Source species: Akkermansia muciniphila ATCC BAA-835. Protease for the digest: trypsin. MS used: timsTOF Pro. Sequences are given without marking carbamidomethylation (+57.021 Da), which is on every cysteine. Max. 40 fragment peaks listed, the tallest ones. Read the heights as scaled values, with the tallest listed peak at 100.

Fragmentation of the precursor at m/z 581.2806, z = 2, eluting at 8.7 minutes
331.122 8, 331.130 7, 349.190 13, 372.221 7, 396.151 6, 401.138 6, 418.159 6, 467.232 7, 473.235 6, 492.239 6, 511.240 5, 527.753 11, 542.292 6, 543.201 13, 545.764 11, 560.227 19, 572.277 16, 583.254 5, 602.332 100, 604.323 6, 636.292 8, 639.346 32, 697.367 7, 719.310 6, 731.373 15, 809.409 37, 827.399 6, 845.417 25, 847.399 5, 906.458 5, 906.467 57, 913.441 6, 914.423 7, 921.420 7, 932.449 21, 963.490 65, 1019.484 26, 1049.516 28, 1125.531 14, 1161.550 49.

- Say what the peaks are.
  {"331.122": "int SNE", "349.190": "y3", "418.159": "int SSNE", "543.201": "b6-NH3", "545.764": "y11^2", "560.227": "b6", "572.277": "p-H2O^2", "602.332": "y6", "731.373": "y7", "827.399": "y8-H2O", "845.417": "y8", "932.449": "y9", "1019.484": "y10", "1161.550": "p"}

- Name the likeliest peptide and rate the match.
  - AASSNEPGVMAK 99%

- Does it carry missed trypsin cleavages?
  It has none.

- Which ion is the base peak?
  m/z 602.332 = y6; the last 6 residues (PGVMAK), charge 1+.

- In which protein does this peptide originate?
  beta-galactosidase (Amuc_0824, B2UQC2), residues 842 to 853.